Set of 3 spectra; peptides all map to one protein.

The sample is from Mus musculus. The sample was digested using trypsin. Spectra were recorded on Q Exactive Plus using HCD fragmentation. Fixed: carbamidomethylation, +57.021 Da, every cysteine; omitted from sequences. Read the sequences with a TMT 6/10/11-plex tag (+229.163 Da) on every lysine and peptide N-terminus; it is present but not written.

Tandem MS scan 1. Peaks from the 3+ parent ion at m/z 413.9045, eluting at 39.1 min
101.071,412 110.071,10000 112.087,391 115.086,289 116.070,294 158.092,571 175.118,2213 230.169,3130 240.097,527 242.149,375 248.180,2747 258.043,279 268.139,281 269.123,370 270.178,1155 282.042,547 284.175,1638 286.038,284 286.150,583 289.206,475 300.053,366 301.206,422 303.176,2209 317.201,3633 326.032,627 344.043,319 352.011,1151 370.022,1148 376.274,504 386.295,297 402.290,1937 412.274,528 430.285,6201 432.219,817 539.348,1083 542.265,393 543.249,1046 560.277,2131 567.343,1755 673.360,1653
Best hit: SLHLQEQR (confidence 99%)
Ion assignments:
y1 175.118
y2 303.176
y3 432.219
y4 560.277
y5 673.360
b1 317.201
b2 430.285
b3 567.343
b3++ 284.175
y1-NH3 158.092
y2-NH3 286.150
y4-H2O 542.265
y4-NH3 543.249
b2-H2O 412.274
a1 289.206
a2 402.290
a3 539.348
internal LQ 242.149
Q immonium 101.071
H immonium 110.071
R-NH3 immonium 112.087
cleaved tag 230.169

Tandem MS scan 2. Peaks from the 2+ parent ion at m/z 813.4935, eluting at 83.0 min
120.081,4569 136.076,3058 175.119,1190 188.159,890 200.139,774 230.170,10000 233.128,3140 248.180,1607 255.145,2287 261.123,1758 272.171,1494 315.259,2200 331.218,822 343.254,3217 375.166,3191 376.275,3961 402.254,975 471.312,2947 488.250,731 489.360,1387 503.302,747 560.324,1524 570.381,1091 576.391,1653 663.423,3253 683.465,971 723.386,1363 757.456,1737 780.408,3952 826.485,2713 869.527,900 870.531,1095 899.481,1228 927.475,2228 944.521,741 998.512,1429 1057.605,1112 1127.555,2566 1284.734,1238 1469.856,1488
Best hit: IQVLADTVATLPR (confidence 99%)
Ion assignments:
y1 175.119
y2 272.171
y7 757.456
b1 343.254
b2 471.312
b3 570.381
b4 683.465
b6 869.527
y2-NH3 255.145
a1 315.259
cleaved tag 230.170

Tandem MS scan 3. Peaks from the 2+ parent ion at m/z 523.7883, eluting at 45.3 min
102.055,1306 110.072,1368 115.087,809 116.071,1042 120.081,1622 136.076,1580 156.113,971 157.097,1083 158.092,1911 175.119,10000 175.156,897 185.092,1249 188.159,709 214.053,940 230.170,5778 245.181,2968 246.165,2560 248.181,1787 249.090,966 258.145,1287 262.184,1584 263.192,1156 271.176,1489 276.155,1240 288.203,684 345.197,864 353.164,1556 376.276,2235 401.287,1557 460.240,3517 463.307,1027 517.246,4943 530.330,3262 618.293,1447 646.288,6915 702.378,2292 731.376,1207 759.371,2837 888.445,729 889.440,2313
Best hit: DGDEILR (confidence 99%)
Ion assignments:
y1 175.119
y2 288.203
y3 401.287
y4 530.330
y6 702.378
b1 345.197
b3 517.246
b4 646.288
b5 759.371
y1-NH3 158.092
y2-NH3 271.176
a4 618.293
a5 731.376
E immonium 102.055
cleaved tag 230.170

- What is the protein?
  Cytohesin-interacting protein (Cytip, Q91VY6).

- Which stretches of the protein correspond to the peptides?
  IQVLADTVATLPR (42-54), SLHLQEQR (194-201), DGDEILR (289-295).

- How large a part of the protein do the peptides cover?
  Out of 359 residues, 28; that is 8%.